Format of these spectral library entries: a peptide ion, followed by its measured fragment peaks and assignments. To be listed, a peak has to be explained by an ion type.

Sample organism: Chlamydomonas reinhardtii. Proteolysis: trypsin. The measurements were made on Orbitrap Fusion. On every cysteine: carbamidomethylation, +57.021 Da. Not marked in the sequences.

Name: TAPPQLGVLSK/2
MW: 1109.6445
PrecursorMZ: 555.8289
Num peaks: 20
84.081 16 immonium K-NH3
86.097 100 immonium L/I
101.071 6 immonium Q
129.102 18 y1-H2O
130.086 4 y1-NH3
145.097 17 a2
147.113 22 y1
173.092 6 b2
185.164 84 internal-VL-CO
201.124 4 internal-LS
213.159 16 internal-VL
234.144 11 y2
421.258 23 y8^2
469.786 85 y9^2
503.321 4 y5
592.346 5 internal-PPQLGV
616.404 5 y6
744.453 4 y7
841.507 23 y8
938.564 6 y9
Estimated confidence: 99%

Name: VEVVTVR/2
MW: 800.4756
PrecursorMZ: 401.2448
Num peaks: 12
72.081 100 immonium V
84.045 5 immonium E-H2O
102.055 8 immonium E
175.119 15 y1
201.123 55 a2
229.118 38 b2
257.160 2 y2-NH3
358.208 5 y3-NH3
375.233 16 y3
474.302 26 y4
573.370 55 y5
702.413 12 y6
Estimated confidence: 99%

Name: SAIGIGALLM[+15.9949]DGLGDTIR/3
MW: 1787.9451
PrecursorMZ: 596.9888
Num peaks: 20
131.081 34 a2
143.118 10 internal-IG-CO
159.076 26 b2
171.113 13 internal-IG
175.119 18 y1
228.135 10 internal-GIG
242.149 12 internal-AIG
271.174 8 y2-NH3
272.161 8 b3
299.172 9 internal-GIGA
329.181 13 b4
389.251 29 y3
504.277 13 y4
561.296 100 y5
674.375 12 y6
731.403 66 y7
846.429 73 y8
929.467 38 y9-CH4SO
993.465 38 y9
1106.542 11 y10
Estimated confidence: 99%